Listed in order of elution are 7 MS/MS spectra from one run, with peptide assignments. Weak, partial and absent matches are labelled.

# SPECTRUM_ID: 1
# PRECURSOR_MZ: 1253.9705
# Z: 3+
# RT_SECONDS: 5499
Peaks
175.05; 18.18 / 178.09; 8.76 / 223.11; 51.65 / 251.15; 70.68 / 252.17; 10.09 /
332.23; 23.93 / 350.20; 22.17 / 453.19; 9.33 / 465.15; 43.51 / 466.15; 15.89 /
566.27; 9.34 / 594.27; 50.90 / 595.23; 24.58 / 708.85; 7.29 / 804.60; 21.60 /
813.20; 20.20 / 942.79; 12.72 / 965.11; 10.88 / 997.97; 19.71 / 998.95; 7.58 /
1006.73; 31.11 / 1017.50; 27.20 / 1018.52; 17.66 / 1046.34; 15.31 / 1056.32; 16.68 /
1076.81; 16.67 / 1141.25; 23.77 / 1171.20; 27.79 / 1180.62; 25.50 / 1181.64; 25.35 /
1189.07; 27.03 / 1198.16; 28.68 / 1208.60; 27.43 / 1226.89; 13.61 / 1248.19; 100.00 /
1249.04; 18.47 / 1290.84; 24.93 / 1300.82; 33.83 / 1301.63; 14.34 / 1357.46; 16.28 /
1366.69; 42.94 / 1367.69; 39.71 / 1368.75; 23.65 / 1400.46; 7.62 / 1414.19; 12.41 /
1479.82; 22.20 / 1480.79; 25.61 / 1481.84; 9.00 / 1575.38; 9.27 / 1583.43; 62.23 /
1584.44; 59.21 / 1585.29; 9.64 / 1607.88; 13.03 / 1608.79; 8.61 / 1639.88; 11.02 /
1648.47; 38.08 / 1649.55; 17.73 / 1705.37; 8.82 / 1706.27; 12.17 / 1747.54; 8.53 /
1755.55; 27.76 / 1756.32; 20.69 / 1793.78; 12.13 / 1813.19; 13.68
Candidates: {"HLVDEPQNLIKQNCDQFEKLGEYGFQNALIVR via the M+1 peak": "moderate", "HLVDEPQNLIKQ[Deamidated]NCDQFEKLGEYGFQNALIVR": "very weak"}
Identified fragments for the leading candidate:
m/z 175.05: y1
m/z 223.11: a2
m/z 251.15: b2
m/z 332.23: b3-H2O
m/z 350.20: b3
m/z 465.15: b4
m/z 466.15: b4 isotope
m/z 566.27: a5
m/z 594.27: b5
m/z 595.23: b5 isotope
m/z 708.85: b12++
m/z 804.60: y14++
m/z 942.79: y16++ or y24+++
m/z 997.97: y17-NH3++ or y17-H2O++
m/z 1006.73: y17++
m/z 1017.50: y9
m/z 1076.81: b18++
m/z 1180.62: y10
m/z 1300.82: y22++
m/z 1357.46: y23++
m/z 1366.69: y12
m/z 1367.69: y12 isotope
m/z 1400.46: b24++
m/z 1414.19: y24++
m/z 1479.82: y13
m/z 1480.79: y13 isotope
m/z 1583.43: y27++
m/z 1607.88: y14
m/z 1608.79: y14 isotope
m/z 1705.37: y29++

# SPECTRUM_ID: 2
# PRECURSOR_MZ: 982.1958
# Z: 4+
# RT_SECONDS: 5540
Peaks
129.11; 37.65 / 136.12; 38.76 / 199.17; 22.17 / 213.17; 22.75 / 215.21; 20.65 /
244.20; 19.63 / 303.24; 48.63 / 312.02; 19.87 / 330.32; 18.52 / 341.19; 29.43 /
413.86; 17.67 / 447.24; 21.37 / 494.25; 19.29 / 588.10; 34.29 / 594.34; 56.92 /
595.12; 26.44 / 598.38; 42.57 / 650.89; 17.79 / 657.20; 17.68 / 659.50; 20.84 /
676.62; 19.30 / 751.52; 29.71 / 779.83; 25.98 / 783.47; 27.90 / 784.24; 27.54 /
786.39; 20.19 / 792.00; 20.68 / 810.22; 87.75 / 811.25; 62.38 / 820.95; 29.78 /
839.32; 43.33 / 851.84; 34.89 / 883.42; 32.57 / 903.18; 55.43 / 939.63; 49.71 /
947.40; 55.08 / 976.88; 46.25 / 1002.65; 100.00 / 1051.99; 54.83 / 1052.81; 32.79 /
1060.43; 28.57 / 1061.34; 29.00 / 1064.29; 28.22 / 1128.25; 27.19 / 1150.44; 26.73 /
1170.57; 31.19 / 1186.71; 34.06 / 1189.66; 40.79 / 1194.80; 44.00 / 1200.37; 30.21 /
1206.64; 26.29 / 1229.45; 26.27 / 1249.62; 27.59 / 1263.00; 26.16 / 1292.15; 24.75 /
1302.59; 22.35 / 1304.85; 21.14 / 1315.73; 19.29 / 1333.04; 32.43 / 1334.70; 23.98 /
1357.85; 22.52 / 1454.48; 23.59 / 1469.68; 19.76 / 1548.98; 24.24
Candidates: {"LTDFGAARELDDDEQFVSLYGTEEYLHPDMYER via the M+1 peak": "strong"}
Identified fragments:
m/z 136.12: Y immonium
m/z 215.21: b2
m/z 330.32: b3
m/z 598.38: y4
m/z 792.00: y12++
m/z 810.22: y6
m/z 839.32: b15++
m/z 947.40: y7
m/z 1060.43: y8
m/z 1150.44: y29+++
m/z 1189.66: b11
m/z 1206.64: y9-NH3
m/z 1304.85: b12
m/z 1334.70: y10-H2O

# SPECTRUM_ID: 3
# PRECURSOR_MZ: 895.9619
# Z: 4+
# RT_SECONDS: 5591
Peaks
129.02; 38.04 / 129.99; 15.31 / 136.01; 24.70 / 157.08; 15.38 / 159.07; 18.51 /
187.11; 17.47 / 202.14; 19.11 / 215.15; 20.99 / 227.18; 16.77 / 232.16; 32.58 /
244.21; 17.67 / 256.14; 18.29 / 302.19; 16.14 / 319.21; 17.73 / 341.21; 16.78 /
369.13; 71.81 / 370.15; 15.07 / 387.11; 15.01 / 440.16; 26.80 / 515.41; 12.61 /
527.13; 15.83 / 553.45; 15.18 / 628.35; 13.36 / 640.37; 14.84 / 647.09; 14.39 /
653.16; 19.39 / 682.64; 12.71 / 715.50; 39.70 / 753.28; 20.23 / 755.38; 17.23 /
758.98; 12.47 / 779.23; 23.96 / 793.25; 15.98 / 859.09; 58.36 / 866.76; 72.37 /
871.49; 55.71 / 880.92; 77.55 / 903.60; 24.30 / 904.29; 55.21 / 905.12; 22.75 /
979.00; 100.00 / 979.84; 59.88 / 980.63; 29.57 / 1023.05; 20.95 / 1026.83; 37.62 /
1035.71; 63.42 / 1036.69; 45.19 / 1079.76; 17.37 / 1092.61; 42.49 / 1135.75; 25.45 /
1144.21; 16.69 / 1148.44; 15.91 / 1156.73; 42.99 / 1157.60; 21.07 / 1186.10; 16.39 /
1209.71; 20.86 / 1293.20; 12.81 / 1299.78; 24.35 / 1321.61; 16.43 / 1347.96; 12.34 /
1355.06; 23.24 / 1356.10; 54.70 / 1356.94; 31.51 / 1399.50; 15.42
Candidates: {"WDTEDKVSHVSTGGGASLELLEGKVLPGVDALSNV via the M+1 peak": "strong"}
Identified fragments:
m/z 159.07: W immonium
m/z 215.15: y2-NH3
m/z 232.16: y2
m/z 302.19: b2
m/z 319.21: y3
m/z 647.09: b5
m/z 653.16: b19+++
m/z 779.23: b15++
m/z 871.49: y9
m/z 979.00: b19++
m/z 1026.83: b30+++ or b20-H2O++
m/z 1035.71: b20++
m/z 1148.44: y24++ or b22-NH3++
m/z 1156.73: b22++
m/z 1355.06: b26++

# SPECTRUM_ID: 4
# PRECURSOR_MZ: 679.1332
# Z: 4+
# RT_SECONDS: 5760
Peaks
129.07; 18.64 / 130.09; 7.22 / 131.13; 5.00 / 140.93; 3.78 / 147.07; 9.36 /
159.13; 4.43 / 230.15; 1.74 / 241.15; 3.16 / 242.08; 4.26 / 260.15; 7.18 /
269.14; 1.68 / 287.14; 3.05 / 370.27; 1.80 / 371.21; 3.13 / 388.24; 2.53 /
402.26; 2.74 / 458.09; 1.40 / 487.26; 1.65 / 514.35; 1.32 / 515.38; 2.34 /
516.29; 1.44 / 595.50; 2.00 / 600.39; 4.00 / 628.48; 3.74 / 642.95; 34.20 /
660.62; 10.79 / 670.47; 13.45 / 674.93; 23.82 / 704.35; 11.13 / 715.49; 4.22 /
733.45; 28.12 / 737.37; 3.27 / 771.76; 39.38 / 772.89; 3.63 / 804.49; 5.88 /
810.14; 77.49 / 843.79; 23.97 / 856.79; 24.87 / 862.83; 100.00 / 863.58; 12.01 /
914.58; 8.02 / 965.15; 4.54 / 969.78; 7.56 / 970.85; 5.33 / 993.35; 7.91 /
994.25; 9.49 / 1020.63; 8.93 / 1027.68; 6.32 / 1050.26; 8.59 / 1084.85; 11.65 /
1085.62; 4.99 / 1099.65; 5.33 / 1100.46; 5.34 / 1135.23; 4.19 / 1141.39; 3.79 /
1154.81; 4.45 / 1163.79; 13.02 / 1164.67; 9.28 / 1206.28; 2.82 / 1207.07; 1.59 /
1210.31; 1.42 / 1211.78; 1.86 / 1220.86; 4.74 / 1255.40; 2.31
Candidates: {"GAGTDDSTLIRIIVTRSEIDLVQIK": "strong"}
Identified fragments:
m/z 129.07: b2
m/z 147.07: y1
m/z 242.08: y2-H2O
m/z 260.15: y2
m/z 287.14: b4
m/z 371.21: y3-NH3
m/z 388.24: y3
m/z 402.26: b5
m/z 487.26: y4
m/z 600.39: y5
m/z 670.47: y17+++
m/z 674.93: p-H2O++++
m/z 704.35: y18+++
m/z 715.49: y6
m/z 733.45: y19+++
m/z 771.76: y20+++
m/z 810.14: y21+++
m/z 843.79: y22+++
m/z 856.79: b24+++ or y23-H2O+++
m/z 862.83: y23+++
m/z 1163.79: b22++

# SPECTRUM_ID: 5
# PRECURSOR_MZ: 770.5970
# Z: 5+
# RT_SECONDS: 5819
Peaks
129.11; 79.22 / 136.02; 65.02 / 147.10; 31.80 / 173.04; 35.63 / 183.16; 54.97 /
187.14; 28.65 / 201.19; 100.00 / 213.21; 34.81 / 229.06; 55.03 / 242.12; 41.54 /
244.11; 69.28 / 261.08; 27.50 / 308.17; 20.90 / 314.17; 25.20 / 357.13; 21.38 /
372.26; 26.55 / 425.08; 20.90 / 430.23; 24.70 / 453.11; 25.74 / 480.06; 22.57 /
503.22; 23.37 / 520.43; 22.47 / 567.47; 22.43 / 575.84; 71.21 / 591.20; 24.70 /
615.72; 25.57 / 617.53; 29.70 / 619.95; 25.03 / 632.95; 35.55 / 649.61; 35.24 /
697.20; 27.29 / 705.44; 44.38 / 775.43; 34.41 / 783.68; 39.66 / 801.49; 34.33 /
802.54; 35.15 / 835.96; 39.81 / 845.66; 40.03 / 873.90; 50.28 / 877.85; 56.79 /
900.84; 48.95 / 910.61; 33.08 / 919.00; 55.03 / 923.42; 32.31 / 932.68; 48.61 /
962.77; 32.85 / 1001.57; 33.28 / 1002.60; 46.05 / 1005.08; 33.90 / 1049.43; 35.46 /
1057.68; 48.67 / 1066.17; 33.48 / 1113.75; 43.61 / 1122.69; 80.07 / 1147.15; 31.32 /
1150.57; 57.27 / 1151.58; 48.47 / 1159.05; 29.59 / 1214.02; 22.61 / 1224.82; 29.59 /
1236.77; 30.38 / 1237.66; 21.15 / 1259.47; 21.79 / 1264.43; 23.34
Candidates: {"EVIQDVTLHDLDVANARPQGGQDILSMMGQLMKPK via the M+1 peak": "strong"}
Identified fragments:
m/z 129.11: y1-H2O
m/z 147.10: y1
m/z 201.19: a2
m/z 229.06: b2
m/z 244.11: y2
m/z 314.17: a3
m/z 372.26: y3
m/z 503.22: y4
m/z 575.84: b10++ or y10++
m/z 801.49: y7
m/z 1150.57: y10 or b10
m/z 1236.77: b23++

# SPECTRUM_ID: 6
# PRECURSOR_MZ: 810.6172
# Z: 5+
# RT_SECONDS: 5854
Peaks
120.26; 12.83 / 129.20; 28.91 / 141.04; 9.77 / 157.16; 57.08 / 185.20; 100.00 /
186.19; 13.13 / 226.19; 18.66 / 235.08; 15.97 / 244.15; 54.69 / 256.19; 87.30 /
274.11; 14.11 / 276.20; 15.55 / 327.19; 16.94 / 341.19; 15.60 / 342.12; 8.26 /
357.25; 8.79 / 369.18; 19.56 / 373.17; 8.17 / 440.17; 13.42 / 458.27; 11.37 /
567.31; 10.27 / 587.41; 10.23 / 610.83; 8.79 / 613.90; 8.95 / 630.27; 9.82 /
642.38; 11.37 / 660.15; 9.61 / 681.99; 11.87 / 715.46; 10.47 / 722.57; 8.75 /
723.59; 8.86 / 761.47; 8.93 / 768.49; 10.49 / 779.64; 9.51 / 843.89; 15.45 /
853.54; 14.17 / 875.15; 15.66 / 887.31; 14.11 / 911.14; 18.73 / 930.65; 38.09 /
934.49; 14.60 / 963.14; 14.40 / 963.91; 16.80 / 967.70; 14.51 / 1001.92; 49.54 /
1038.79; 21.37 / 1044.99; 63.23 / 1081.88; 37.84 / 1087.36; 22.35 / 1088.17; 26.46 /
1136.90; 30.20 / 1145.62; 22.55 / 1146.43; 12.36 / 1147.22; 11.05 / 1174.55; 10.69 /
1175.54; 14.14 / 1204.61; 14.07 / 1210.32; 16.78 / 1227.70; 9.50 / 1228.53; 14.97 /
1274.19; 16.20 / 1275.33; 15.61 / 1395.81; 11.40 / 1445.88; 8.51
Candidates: {"LAALASDFQEDVLQEKVEEIAEQEHFLLHQETLPK via the M+1 peak": "strong"}
Identified fragments:
m/z 120.26: F immonium
m/z 157.16: a2
m/z 185.20: b2
m/z 226.19: y2-H2O
m/z 244.15: y2
m/z 256.19: b3
m/z 357.25: y3
m/z 369.18: b4
m/z 440.17: b5 or y4-H2O
m/z 458.27: y4
m/z 587.41: y5
m/z 642.38: b7
m/z 715.46: y6
m/z 761.47: a8
m/z 875.15: y14++
m/z 930.65: y23+++
m/z 1001.92: y25+++
m/z 1044.99: y26+++
m/z 1145.62: y19++
m/z 1274.19: y21++

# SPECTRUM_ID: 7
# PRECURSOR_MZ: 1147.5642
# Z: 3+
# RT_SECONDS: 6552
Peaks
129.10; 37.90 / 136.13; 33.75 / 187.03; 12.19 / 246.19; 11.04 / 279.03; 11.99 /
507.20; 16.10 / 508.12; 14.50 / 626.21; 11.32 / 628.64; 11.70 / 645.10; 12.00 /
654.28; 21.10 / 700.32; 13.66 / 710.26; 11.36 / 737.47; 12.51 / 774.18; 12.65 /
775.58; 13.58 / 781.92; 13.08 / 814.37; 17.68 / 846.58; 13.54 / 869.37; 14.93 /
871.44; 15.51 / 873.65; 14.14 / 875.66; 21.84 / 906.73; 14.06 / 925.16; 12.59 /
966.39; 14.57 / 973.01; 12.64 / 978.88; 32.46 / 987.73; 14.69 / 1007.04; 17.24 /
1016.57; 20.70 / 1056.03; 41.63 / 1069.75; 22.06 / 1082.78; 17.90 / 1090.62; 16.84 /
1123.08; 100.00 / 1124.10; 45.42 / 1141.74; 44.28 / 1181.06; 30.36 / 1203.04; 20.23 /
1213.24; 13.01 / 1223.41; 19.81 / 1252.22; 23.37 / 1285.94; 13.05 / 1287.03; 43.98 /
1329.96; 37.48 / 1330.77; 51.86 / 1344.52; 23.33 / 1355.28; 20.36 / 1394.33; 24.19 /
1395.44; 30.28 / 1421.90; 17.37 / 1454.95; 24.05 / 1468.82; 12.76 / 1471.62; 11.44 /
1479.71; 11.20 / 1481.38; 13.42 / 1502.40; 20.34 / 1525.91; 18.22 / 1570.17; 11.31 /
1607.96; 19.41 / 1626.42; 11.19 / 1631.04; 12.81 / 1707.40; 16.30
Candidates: {"YDLDFKSPDDPSRYISPDQ[Deamidated]LAELYMSFVK": "weak", "YDLDFKSPDDPSRYISPDQLAELYMSFVK via the M+1 peak": "very weak"}
Identified fragments for the leading candidate:
m/z 129.10: y1-H2O
m/z 136.13: Y immonium
m/z 246.19: y2
m/z 279.03: b2
m/z 507.20: b4
m/z 654.28: b5
m/z 774.18: y6
m/z 869.37: b7
m/z 871.44: y15++
m/z 966.39: b8
m/z 978.88: y25+++
m/z 1016.57: y8
m/z 1123.08: y19++
m/z 1141.74: p-H2O+++
m/z 1181.06: y20++
m/z 1213.24: b21++
m/z 1287.03: y22++
m/z 1329.96: y11 or y23++
m/z 1394.33: y24++
m/z 1481.38: b25++

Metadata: The sample originates from Xenopus laevis. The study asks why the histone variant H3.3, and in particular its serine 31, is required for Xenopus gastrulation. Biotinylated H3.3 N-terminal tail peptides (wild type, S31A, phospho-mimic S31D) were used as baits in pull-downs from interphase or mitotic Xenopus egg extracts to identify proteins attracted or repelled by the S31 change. Sample conditions: material: egg extract; extract: biotinylated H3.3 N-terminal tail peptide pull-down, streptavidin beads. The digesting enzyme was trypsin. Fragment spectra were generated by HCD and measured on Orbitrap Fusion. Expect fragment mass errors of up to 0.5 m/z.